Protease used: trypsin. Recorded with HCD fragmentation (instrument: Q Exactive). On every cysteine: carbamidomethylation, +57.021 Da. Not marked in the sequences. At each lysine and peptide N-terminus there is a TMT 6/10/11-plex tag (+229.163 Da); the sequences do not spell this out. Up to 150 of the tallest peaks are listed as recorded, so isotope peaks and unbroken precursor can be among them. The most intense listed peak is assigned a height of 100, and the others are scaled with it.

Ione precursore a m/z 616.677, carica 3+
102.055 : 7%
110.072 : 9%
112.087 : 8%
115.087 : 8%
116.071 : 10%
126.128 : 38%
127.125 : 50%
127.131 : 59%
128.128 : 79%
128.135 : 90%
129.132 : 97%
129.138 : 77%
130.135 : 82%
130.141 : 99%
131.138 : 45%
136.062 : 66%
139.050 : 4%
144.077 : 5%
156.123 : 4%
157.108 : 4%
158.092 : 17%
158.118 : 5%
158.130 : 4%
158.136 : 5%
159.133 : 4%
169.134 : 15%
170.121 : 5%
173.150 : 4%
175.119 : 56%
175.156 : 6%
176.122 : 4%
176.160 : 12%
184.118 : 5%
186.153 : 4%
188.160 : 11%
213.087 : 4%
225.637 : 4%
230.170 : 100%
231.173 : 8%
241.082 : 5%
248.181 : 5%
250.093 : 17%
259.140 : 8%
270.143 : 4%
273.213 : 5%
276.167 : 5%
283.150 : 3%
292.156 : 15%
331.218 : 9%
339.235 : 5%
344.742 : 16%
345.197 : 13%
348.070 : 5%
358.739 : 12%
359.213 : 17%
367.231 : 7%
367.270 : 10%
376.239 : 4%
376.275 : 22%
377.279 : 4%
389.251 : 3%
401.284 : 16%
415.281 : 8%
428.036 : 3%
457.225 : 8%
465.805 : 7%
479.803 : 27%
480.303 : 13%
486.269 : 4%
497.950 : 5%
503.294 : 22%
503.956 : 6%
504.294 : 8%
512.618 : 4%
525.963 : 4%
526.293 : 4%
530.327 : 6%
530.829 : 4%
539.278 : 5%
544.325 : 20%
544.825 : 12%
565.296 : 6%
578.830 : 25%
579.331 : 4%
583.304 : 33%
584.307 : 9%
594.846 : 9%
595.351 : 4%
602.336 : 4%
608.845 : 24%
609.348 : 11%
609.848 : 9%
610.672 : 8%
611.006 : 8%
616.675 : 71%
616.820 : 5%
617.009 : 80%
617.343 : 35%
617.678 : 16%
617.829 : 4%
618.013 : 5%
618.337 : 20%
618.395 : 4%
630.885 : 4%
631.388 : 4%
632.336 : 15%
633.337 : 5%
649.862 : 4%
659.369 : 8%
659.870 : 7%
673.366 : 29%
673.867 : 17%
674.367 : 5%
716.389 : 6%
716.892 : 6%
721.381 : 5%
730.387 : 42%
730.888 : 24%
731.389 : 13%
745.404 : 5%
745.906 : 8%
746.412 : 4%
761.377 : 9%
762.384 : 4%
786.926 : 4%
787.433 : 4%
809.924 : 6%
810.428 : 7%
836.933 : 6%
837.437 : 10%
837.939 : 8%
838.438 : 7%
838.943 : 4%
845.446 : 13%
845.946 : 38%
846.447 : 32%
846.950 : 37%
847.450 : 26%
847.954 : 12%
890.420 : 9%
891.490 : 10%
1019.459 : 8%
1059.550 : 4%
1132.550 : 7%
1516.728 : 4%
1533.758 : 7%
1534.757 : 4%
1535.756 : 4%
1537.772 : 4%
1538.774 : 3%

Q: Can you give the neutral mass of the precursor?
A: Result 1847.009 Da; calc: (m/z − 1.00728) × 3.

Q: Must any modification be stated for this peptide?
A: No, none.

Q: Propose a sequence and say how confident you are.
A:
#1 EKLEEEENLTR (prob. 0.99)

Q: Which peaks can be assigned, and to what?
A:
102.055,Imm-E
112.087,Imm-R-NH3
126.128,reporter
127.125,reporter
127.131,reporter
128.128,reporter
128.135,reporter
129.132,reporter
129.138,reporter
130.135,reporter
130.141,reporter
131.138,reporter
157.108,y1-H2O
158.092,y1-NH3
175.119,y1
176.122,y1 13C
230.170,cleaved tag
231.173,cleaved tag 13C
259.140,y2-NH3
276.167,y2
331.218,a1
358.739,b2++
359.213,b1
389.251,y3
415.281,b3++
479.803,b4++
480.303,b4++ 13C
486.269,y4-NH3
503.294,y4
504.294,y4 13C
544.325,b5++
544.825,b5++ 13C
608.845,b6++
609.348,b6++ 13C
609.848,b6++ 13C2
610.672,parent-H2O+++
611.006,parent-H2O+++ 13C
616.675,parent+++
617.009,parent+++ 13C
617.343,parent+++ 13C2
617.678,parent+++ 13C3
632.336,y5
633.337,y5 13C
673.366,b7++
673.867,b7++ 13C
674.367,b7++ 13C2
721.381,b8-H2O++
730.387,b8++
730.888,b8++ 13C
731.389,b8++ 13C2
745.404,y10++
745.906,y10++ 13C
746.412,y10++ 13C2
761.377,y6
762.384,y6 13C
786.926,b9++
787.433,b9++ 13C
890.420,y7
1019.459,y8
1132.550,y9

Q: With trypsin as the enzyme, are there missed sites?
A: No cut occurred after K2, so the count is 1.

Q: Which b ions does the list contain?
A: b1, b2, b3, b4, b5, b6, b7, b8 and b9.

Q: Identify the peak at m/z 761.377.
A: The peak at m/z 761.377 comes from y6, that is, the last 6 residues (EENLTR), charge 1+.

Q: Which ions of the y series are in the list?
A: y1, y2, y3, y4, y5, y6, y7, y8, y9 and y10.